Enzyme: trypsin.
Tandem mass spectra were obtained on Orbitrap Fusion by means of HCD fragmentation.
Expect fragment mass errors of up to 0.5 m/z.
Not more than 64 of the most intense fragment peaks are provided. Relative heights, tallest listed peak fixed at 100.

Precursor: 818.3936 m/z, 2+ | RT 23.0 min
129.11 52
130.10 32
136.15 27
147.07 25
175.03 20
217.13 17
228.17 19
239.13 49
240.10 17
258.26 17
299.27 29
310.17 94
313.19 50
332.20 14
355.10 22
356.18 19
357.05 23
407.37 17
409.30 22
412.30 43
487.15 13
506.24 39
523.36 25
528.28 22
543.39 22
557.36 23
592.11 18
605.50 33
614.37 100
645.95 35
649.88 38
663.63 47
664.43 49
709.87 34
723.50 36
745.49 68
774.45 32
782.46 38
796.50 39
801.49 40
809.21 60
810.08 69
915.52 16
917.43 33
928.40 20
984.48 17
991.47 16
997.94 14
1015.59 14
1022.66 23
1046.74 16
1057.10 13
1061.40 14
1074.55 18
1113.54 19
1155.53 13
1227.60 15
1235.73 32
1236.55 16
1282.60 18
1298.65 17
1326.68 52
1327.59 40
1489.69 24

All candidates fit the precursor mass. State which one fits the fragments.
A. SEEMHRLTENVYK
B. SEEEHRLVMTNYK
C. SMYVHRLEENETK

A (SEEMHRLTENVYK).

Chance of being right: 99%
Fragment ions:
614.37  b5
310.17  y2
745.49  b12++
809.21  precursor-H2O++
1326.68  b11
129.11  y1-H2O
1327.59  b11 iso1
645.95  y10++
136.15  Imm-Y
147.07  y1
523.36  y4
1489.69  b12
1022.66  y8
557.36  b9++
409.30  y3
1113.54  b9
984.48  b8
1298.65  a11
217.13  b2
1227.60  b10